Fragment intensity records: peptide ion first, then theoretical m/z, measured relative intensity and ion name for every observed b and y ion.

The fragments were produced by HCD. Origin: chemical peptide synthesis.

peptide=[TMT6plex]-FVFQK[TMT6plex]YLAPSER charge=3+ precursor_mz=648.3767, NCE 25
175.119; 714 = y1+,
377.239; 143 = b1+,
554.850; 143 = b5++,
559.283; 143 = y5+,
636.381; 286 = b6++,
692.923; 428 = b7++,
728.442; 857 = b8++,
734.411; 286 = y10++,
783.946; 286 = y11++,
885.006; 1000 = b11++

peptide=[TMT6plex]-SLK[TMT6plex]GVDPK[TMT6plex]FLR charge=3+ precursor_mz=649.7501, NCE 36
175.119; 120 = y1+,
288.203; 10 = y2+,
317.202; 20 = b1+,
394.276; 10 = b3++,
430.286; 20 = b2+,
445.295; 1000 = y5++,
472.321; 20 = b5++,
529.834; 390 = b6++,
756.990; 10 = b8++,
787.544; 20 = b3+,
816.024; 10 = y10++,
830.524; 20 = b9++,
887.066; 50 = b10++,
889.582; 240 = y5+,
1058.661; 240 = b6+

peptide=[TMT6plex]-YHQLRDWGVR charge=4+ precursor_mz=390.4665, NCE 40
175.119; 800 = y1+,
265.650; 90 = b2++,
274.187; 100 = y2+,
329.679; 80 = b3++,
331.209; 510 = y3+,
348.193; 10 = b6+++,
389.544; 30 = y9+++,
393.234; 1000 = b1+,
394.712; 40 = y6++,
451.254; 150 = y7++,
515.283; 100 = y8++,
517.288; 630 = y4+,
521.785; 40 = b6++,
530.292; 260 = b2+,
583.812; 20 = y9++,
632.315; 210 = y5+,
658.351; 30 = b3+,
788.416; 10 = y6+

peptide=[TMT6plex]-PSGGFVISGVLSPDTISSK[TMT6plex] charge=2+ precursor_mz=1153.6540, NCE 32
376.276; 370 = y1+,
414.255; 210 = b2+,
463.308; 380 = y2+,
471.276; 150 = b3+,
528.298; 190 = b4+,
550.340; 850 = y3+,
663.424; 150 = y4+,
675.366; 490 = b5+,
764.472; 940 = y5+,
774.435; 990 = b6+,
887.519; 830 = b7+,
974.551; 400 = b8+,
976.551; 1000 = y7+,
1031.572; 270 = b9+,
1063.583; 590 = y8+,
1130.641; 580 = b10+,
1176.667; 440 = y9+,
1243.725; 430 = b11+,
1330.757; 510 = b12+,
1332.757; 220 = y11+,
1419.789; 360 = y12+,
1532.873; 160 = y13+,
1542.837; 210 = b14+,
1643.884; 60 = b15+

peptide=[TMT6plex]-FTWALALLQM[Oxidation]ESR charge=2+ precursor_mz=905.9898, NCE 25
175.119; 250 = y1+,
262.151; 688 = y2+,
377.239; 1000 = b1+,
391.194; 104 = y3+,
478.286; 750 = b2+,
538.229; 104 = y4+,
664.366; 542 = b3+,
666.288; 354 = y5+,
735.403; 708 = b4+,
779.372; 458 = y6+,
848.487; 833 = b5+,
892.456; 521 = y7+,
919.524; 812 = b6+,
963.493; 583 = y8+,
1032.608; 646 = b7+,
1076.577; 500 = y9+,
1145.692; 542 = b8+,
1147.614; 583 = y10+,
1273.751; 188 = b9+,
1333.693; 458 = y11+,
1434.741; 729 = y12+,
1549.829; 271 = b11+,
1636.861; 104 = b12+

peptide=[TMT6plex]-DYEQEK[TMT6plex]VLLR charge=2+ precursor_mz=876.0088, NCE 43
175.119; 900 = y1+,
288.203; 110 = y2+,
345.197; 1000 = b1+,
401.287; 120 = y3+,
500.355; 130 = y4+,
508.260; 240 = b2+,
557.861; 40 = y7++,
626.335; 340 = b6++,
637.303; 360 = b3+,
675.869; 210 = b7++,
703.914; 140 = y9++,
732.411; 130 = b8++,
765.362; 250 = b4+,
788.953; 40 = b9++,
857.613; 170 = y5+,
894.404; 320 = b5+,
1114.715; 100 = y7+,
1406.820; 140 = y9+,
1576.899; 70 = b9+

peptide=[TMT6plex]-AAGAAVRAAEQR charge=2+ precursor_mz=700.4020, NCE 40
175.119; 660 = y1+,
301.207; 450 = b1+,
303.178; 1000 = y2+,
372.244; 200 = b2+,
413.758; 100 = b7++,
429.266; 150 = b3+,
484.796; 70 = b9++,
500.303; 220 = b4+,
514.783; 50 = y10++,
549.317; 260 = b10++,
550.302; 70 = y11++,
571.340; 390 = b5+,
574.294; 200 = y5+,
613.346; 210 = b11++,
826.510; 70 = b7+,
1097.626; 340 = b10+

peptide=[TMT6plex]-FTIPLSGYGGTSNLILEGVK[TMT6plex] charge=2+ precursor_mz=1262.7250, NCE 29
376.276; 300 = y1+,
377.239; 110 = b1+,
475.344; 50 = y2+,
478.286; 390 = b2+,
532.366; 270 = y3+,
591.370; 1000 = b3+,
661.408; 150 = y4+,
688.423; 30 = b4+,
774.492; 230 = y5+,
801.507; 140 = b5+,
887.576; 100 = y6+,
888.539; 130 = b6+,
945.561; 70 = b7+,
967.543; 200 = y17++,
1000.660; 50 = y7+,
1024.085; 40 = y18++,
1108.624; 100 = b8+,
1114.703; 40 = y8+,
1165.646; 30 = b9+,
1201.735; 50 = y9+,
1302.783; 20 = y10+,
1323.715; 30 = b11+,
1359.804; 60 = y11+,
1410.747; 20 = b12+,
1416.826; 150 = y12+,
1524.790; 30 = b13+,
1579.889; 60 = y13+,
1636.911; 120 = y14+,
1637.874; 100 = b14+,
1723.943; 120 = y15+,
1750.958; 90 = b15+,
1837.027; 30 = y16+,
1864.042; 30 = b16+,
1934.080; 570 = y17+,
1993.084; 60 = b17+

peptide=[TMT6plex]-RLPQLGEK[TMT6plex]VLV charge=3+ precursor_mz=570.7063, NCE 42
118.086; 141 = y1+,
193.639; 774 = b1++,
231.170; 690 = y2+,
250.181; 141 = b2++,
298.708; 451 = b3++,
344.252; 535 = y4++,
362.737; 1000 = b4++,
386.271; 972 = b1+,
419.279; 338 = b5++,
447.790; 409 = b6++,
499.355; 845 = b2+,
512.311; 972 = b7++,
596.408; 394 = b3+,
662.924; 380 = y10++,
687.497; 465 = y4+,
690.940; 437 = b8++,
724.467; 197 = b4+,
740.474; 296 = b9++,
816.539; 169 = y5+,
873.561; 803 = y6+,
986.645; 394 = y7+,
1023.615; 493 = b7+

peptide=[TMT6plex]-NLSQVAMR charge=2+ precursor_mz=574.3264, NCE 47
175.119; 1000 = y1+,
306.159; 90 = y2+,
344.213; 490 = b1+,
377.197; 110 = y3+,
457.297; 340 = b2+,
476.265; 70 = y4+,
544.329; 380 = b3+,
604.324; 40 = y5+,
672.388; 590 = b4+,
691.356; 90 = y6+,
771.456; 170 = b5+,
804.440; 50 = y7+,
842.493; 50 = b6+

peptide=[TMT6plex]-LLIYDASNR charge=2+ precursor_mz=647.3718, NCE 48
175.119; 580 = y1+,
289.162; 100 = y2+,
343.254; 1000 = b1+,
376.194; 80 = y3+,
447.231; 970 = y4+,
456.338; 840 = b2+,
562.258; 60 = y5+,
569.422; 390 = b3+,
725.321; 50 = y6+,
732.486; 50 = b4+,
838.405; 50 = y7+,
847.513; 220 = b5+,
951.489; 40 = y8+

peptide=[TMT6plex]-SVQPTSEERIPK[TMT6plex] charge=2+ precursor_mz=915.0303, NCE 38
317.202; 710 = b1+,
376.276; 140 = y1+,
416.271; 640 = b2+,
473.328; 780 = y2+,
544.329; 1000 = b3+,
586.413; 110 = y3+,
622.328; 390 = b9++,
643.369; 180 = y9++,
742.514; 160 = y4+,
756.933; 100 = y11++,
871.556; 320 = y5+,
958.504; 110 = b7+,
1188.679; 70 = y8+,
1243.648; 80 = b9+,
1285.731; 760 = y9+,
1413.790; 120 = y10+